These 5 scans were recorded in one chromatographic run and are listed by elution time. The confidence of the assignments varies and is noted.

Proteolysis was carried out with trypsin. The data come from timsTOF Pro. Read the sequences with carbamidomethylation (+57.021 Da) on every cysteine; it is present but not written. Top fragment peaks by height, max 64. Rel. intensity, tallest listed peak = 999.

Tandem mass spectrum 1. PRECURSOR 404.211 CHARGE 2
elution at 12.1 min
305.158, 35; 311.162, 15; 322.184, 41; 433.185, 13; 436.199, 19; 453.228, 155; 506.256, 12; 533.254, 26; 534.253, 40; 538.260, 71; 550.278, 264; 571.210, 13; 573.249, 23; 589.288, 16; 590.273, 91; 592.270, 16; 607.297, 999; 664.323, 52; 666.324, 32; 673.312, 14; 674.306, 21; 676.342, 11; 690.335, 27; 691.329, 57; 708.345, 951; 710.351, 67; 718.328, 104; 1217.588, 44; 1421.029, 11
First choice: VTGPMFR (0.99)
Modified residues: none | Calculated mass: 806.4109 Da | Backbone bonds with an ion: 5 of 6 | Neutral mass: 806.407 Da
Peak labels:
305.158, 35 (y2-NH3); 311.162, 15 (unknown); 322.184, 41 (y2); 433.185, 13 (internal GPMF); 436.199, 19 (y3-NH3); 453.228, 155 (y3); 506.256, 12 (unknown); 533.254, 26 (y4-NH3); 534.253, 40 (unknown); 538.260, 71 (unknown); 550.278, 264 (y4); 571.210, 13 (unknown); 573.249, 23 (unknown); 589.288, 16 (unknown); 590.273, 91 (y5-NH3); 592.270, 16 (unknown); 607.297, 999 (y5); 664.323, 52 (unknown); 666.324, 32 (unknown); 673.312, 14 (unknown); 674.306, 21 (unknown); 676.342, 11 (unknown); 690.335, 27 (y6-H2O); 691.329, 57 (unknown); 708.345, 951 (y6); 710.351, 67 (unknown); 718.328, 104 (unknown); 1217.588, 44 (unknown); 1421.029, 11 (unknown)

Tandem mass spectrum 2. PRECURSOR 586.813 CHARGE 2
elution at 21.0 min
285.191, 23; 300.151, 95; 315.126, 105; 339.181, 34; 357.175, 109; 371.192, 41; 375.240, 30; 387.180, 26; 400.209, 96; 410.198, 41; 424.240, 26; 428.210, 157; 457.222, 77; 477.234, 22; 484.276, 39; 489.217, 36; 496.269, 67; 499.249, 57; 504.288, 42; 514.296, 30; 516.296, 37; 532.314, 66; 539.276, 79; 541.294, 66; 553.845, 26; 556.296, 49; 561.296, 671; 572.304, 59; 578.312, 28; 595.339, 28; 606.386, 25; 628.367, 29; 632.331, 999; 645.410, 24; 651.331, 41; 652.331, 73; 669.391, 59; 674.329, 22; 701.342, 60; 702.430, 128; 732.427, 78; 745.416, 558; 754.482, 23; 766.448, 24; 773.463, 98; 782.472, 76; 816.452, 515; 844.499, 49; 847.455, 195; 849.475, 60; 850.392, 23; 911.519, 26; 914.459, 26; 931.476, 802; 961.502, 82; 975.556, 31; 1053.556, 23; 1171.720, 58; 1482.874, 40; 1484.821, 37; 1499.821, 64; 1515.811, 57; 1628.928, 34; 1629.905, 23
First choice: GAIDALAGELSR (0.99)
Modified residues: none | Calculated mass: 1171.6197 Da | Backbone bonds with an ion: 5 of 11 | Neutral mass: 1171.611 Da
Peak labels:
285.191, 23 (unknown); 300.151, 95 (internal AID); 315.126, 105 (unknown); 339.181, 34 (unknown); 357.175, 109 (b4); 371.192, 41 (internal AIDA); 375.240, 30 (unknown); 387.180, 26 (unknown); 400.209, 96 (unknown); 410.198, 41 (b5-H2O); 424.240, 26 (unknown); 428.210, 157 (b5); 457.222, 77 (unknown); 477.234, 22 (unknown); 484.276, 39 (unknown); 489.217, 36 (unknown); 496.269, 67 (unknown); 499.249, 57 (unknown); 504.288, 42 (unknown); 514.296, 30 (unknown); 516.296, 37 (unknown); 532.314, 66 (unknown); 539.276, 79 (unknown); 541.294, 66 (b6); 553.845, 26 (unknown); 556.296, 49 (unknown); 561.296, 671 (y5); 572.304, 59 (unknown); 578.312, 28 (unknown); 595.339, 28 (unknown); 606.386, 25 (unknown); 628.367, 29 (unknown); 632.331, 999 (y6); 645.410, 24 (unknown); 651.331, 41 (unknown); 652.331, 73 (unknown); 669.391, 59 (unknown); 674.329, 22 (unknown); 701.342, 60 (unknown); 702.430, 128 (unknown); 732.427, 78 (unknown); 745.416, 558 (y7); 754.482, 23 (unknown); 766.448, 24 (unknown); 773.463, 98 (unknown); 782.472, 76 (unknown); 816.452, 515 (y8); 844.499, 49 (unknown); 847.455, 195 (unknown); 849.475, 60 (unknown); 850.392, 23 (unknown); 911.519, 26 (unknown); 914.459, 26 (y9-NH3); 931.476, 802 (y9); 961.502, 82 (unknown); 975.556, 31 (unknown); 1053.556, 23 (unknown); 1171.720, 58 (unknown); 1482.874, 40 (unknown); 1484.821, 37 (unknown); 1499.821, 64 (unknown); 1515.811, 57 (unknown); 1628.928, 34 (unknown); 1629.905, 23 (unknown)

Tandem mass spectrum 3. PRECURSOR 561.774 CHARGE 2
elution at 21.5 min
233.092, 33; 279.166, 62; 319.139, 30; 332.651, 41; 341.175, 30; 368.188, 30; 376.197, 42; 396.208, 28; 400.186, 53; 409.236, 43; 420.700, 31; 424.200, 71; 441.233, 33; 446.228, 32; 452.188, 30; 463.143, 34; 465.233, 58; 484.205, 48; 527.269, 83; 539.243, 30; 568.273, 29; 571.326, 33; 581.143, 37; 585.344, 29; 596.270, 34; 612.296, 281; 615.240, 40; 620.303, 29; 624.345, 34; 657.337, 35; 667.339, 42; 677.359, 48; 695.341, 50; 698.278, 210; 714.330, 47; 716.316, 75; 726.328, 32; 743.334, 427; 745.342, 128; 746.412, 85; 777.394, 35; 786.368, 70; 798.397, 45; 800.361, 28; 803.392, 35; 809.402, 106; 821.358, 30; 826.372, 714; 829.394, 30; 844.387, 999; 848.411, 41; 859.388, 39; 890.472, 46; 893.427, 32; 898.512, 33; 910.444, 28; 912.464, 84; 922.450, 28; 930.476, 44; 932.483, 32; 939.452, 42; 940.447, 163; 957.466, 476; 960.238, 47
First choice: KPGDVDMTIF (0.55)
Neutral mass: 1121.533 Da
Peak labels:
233.092, 33 (internal MT); 279.166, 62 (y2); 319.139, 30 (unknown); 332.651, 41 (unknown); 341.175, 30 (unknown); 368.188, 30 (unknown); 376.197, 42 (unknown); 396.208, 28 (unknown); 400.186, 53 (unknown); 409.236, 43 (unknown); 420.700, 31 (unknown); 424.200, 71 (unknown); 441.233, 33 (unknown); 446.228, 32 (unknown); 452.188, 30 (unknown); 463.143, 34 (unknown); 465.233, 58 (unknown); 484.205, 48 (internal PGDVD); 527.269, 83 (unknown); 539.243, 30 (unknown); 568.273, 29 (unknown); 571.326, 33 (unknown); 581.143, 37 (unknown); 585.344, 29 (unknown); 596.270, 34 (unknown); 612.296, 281 (b6); 615.240, 40 (internal PGDVDM); 620.303, 29 (unknown); 624.345, 34 (unknown); 657.337, 35 (unknown); 667.339, 42 (unknown); 677.359, 48 (unknown); 695.341, 50 (unknown); 698.278, 210 (unknown); 714.330, 47 (unknown); 716.316, 75 (unknown); 726.328, 32 (unknown); 743.334, 427 (b7); 745.342, 128 (unknown); 746.412, 85 (unknown); 777.394, 35 (unknown); 786.368, 70 (unknown); 798.397, 45 (unknown); 800.361, 28 (unknown); 803.392, 35 (unknown); 809.402, 106 (unknown); 821.358, 30 (unknown); 826.372, 714 (b8-H2O); 829.394, 30 (unknown); 844.387, 999 (b8); 848.411, 41 (unknown); 859.388, 39 (unknown); 890.472, 46 (unknown); 893.427, 32 (unknown); 898.512, 33 (unknown); 910.444, 28 (unknown); 912.464, 84 (unknown); 922.450, 28 (unknown); 930.476, 44 (unknown); 932.483, 32 (unknown); 939.452, 42 (b9-H2O); 940.447, 163 (b9-NH3); 957.466, 476 (b9); 960.238, 47 (unknown)

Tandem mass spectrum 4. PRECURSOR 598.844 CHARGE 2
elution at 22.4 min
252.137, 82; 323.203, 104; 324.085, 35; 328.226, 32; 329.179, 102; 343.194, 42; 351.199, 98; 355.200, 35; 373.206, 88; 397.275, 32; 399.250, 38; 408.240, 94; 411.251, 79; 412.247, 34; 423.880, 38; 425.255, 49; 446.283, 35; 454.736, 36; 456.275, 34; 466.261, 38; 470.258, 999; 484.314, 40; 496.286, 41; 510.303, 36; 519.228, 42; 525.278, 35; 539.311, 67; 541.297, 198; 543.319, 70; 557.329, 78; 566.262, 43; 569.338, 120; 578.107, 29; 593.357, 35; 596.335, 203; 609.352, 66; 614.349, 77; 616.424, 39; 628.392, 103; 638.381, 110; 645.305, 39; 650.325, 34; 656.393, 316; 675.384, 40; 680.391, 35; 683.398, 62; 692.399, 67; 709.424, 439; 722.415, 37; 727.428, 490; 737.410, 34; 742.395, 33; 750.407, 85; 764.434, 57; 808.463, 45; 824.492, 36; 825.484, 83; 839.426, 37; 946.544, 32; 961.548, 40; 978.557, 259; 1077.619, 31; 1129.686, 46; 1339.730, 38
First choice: TLLTQVAPPGVT (0.99)
Modified residues: none | Calculated mass: 1195.6812 Da | Backbone bonds with an ion: 7 of 11 | Neutral mass: 1195.673 Da
Peak labels:
252.137, 82 (unknown); 323.203, 104 (unknown); 324.085, 35 (unknown); 328.226, 32 (b3); 329.179, 102 (internal TQV); 343.194, 42 (internal LTQ); 351.199, 98 (internal PPGV); 355.200, 35 (y4-H2O); 373.206, 88 (y4); 397.275, 32 (unknown); 399.250, 38 (unknown); 408.240, 94 (unknown); 411.251, 79 (b4-H2O); 412.247, 34 (unknown); 423.880, 38 (unknown); 425.255, 49 (unknown); 446.283, 35 (unknown); 454.736, 36 (unknown); 456.275, 34 (unknown); 466.261, 38 (unknown); 470.258, 999 (y5); 484.314, 40 (unknown); 496.286, 41 (unknown); 510.303, 36 (unknown); 519.228, 42 (unknown); 525.278, 35 (unknown); 539.311, 67 (b5-H2O); 541.297, 198 (y6); 543.319, 70 (unknown); 557.329, 78 (b5); 566.262, 43 (unknown); 569.338, 120 (unknown); 578.107, 29 (unknown); 593.357, 35 (unknown); 596.335, 203 (unknown); 609.352, 66 (unknown); 614.349, 77 (unknown); 616.424, 39 (unknown); 628.392, 103 (unknown); 638.381, 110 (b6-H2O); 645.305, 39 (unknown); 650.325, 34 (unknown); 656.393, 316 (b6); 675.384, 40 (unknown); 680.391, 35 (unknown); 683.398, 62 (unknown); 692.399, 67 (unknown); 709.424, 439 (b7-H2O); 722.415, 37 (unknown); 727.428, 490 (b7); 737.410, 34 (unknown); 742.395, 33 (unknown); 750.407, 85 (y8-H2O); 764.434, 57 (unknown); 808.463, 45 (unknown); 824.492, 36 (b8); 825.484, 83 (unknown); 839.426, 37 (unknown); 946.544, 32 (unknown); 961.548, 40 (b10-NH3); 978.557, 259 (b10); 1077.619, 31 (b11); 1129.686, 46 (unknown); 1339.730, 38 (unknown)

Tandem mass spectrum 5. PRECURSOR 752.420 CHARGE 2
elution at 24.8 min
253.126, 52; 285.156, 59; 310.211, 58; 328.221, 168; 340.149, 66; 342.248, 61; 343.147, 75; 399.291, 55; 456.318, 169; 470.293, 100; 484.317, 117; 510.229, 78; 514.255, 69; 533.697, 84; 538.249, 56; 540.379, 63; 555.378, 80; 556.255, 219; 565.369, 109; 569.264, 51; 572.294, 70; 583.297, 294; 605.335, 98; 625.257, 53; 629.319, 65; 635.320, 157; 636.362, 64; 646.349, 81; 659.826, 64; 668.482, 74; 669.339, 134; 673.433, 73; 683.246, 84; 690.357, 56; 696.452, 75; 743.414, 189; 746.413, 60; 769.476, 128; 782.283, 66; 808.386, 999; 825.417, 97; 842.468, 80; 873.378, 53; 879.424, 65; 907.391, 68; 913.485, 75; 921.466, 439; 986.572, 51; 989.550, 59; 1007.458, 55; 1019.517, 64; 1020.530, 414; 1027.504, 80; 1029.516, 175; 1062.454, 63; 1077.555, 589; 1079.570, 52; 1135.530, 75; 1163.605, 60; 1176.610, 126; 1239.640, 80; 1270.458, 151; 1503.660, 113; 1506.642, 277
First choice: LTLVGVIPESLEPH (0.90)
Modified residues: none | Calculated mass: 1502.8344 Da | Backbone bonds with an ion: 6 of 13 | Neutral mass: 1502.825 Da
Peak labels:
253.126, 52 (y2); 285.156, 59 (unknown); 310.211, 58 (b3-H2O); 328.221, 168 (b3); 340.149, 66 (unknown); 342.248, 61 (unknown); 343.147, 75 (unknown); 399.291, 55 (unknown); 456.318, 169 (a5); 470.293, 100 (unknown); 484.317, 117 (b5); 510.229, 78 (unknown); 514.255, 69 (unknown); 533.697, 84 (unknown); 538.249, 56 (unknown); 540.379, 63 (unknown); 555.378, 80 (unknown); 556.255, 219 (internal PESLE); 565.369, 109 (b6-H2O); 569.264, 51 (unknown); 572.294, 70 (unknown); 583.297, 294 (unknown); 605.335, 98 (unknown); 625.257, 53 (unknown); 629.319, 65 (unknown); 635.320, 157 (unknown); 636.362, 64 (y12-H2O 2+); 646.349, 81 (unknown); 659.826, 64 (unknown); 668.482, 74 (unknown); 669.339, 134 (unknown); 673.433, 73 (unknown); 683.246, 84 (unknown); 690.357, 56 (unknown); 696.452, 75 (b7); 743.414, 189 (prec-H2O 2+); 746.413, 60 (unknown); 769.476, 128 (unknown); 782.283, 66 (unknown); 808.386, 999 (y7); 825.417, 97 (unknown); 842.468, 80 (unknown); 873.378, 53 (unknown); 879.424, 65 (unknown); 907.391, 68 (unknown); 913.485, 75 (unknown); 921.466, 439 (y8); 986.572, 51 (unknown); 989.550, 59 (unknown); 1007.458, 55 (unknown); 1019.517, 64 (unknown); 1020.530, 414 (y9); 1027.504, 80 (unknown); 1029.516, 175 (unknown); 1062.454, 63 (unknown); 1077.555, 589 (y10); 1079.570, 52 (unknown); 1135.530, 75 (unknown); 1163.605, 60 (unknown); 1176.610, 126 (y11); 1239.640, 80 (unknown); 1270.458, 151 (unknown); 1503.660, 113 (unknown); 1506.642, 277 (unknown)